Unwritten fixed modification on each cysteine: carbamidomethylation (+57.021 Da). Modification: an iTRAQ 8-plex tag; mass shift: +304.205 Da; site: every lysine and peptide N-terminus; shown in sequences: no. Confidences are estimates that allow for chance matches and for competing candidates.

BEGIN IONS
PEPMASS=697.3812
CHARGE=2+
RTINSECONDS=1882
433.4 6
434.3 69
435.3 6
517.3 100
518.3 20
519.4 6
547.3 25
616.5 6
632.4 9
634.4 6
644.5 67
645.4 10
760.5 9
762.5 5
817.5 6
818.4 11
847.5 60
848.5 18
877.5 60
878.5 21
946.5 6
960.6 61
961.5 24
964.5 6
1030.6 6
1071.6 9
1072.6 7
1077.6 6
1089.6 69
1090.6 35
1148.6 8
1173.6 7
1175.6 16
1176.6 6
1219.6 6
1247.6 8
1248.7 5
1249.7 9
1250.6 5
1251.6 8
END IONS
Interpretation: EISQDSLAAR, almost certain, 99%
Modifications: only the fixed ones; Chemical formula: C51[13C]7H100N17[15N]O21; Calculated monoisotopic mass: 1392.7516 Da; Mass error: -2.7 ppm; Explained intensity: 64%; Cleavages seen: 9 of 9; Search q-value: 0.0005; Source protein: Tight junction protein ZO-1 (Tjp1, A0A0G2K2P5); Protein positions: 210-219; Observed mass: 1392.748 Da; Residues whose order the peaks leave open: none
What each peak is:
434.3: b(1)
435.3: b(1) isotope
517.3: y(5)
518.3: y(5) isotope
547.3: b(2)
616.5: b(3)-H2O
632.4: y(6)
634.4: b(3)
760.5: y(7)
762.5: b(4)
847.5: y(8)
848.5: y(8) isotope
877.5: b(5)
878.5: b(5) isotope
946.5: b(6)-H2O
960.6: y(9)
961.5: y(9) isotope
964.5: b(6)
1077.6: b(7)
1148.6: b(8)
1219.6: b(9)

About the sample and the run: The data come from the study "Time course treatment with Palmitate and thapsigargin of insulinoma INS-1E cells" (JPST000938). Source species: Rattus rattus. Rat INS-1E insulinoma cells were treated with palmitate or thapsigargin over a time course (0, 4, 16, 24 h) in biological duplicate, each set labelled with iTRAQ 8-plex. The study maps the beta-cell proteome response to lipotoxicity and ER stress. Recorded for this sample: material: INS-1E insulinoma cells; strain: INS-1E. The sample was digested using trypsin. Acquired on LTQ Orbitrap Velos with CID. Fragment m/z values are accurate only to about 0.5.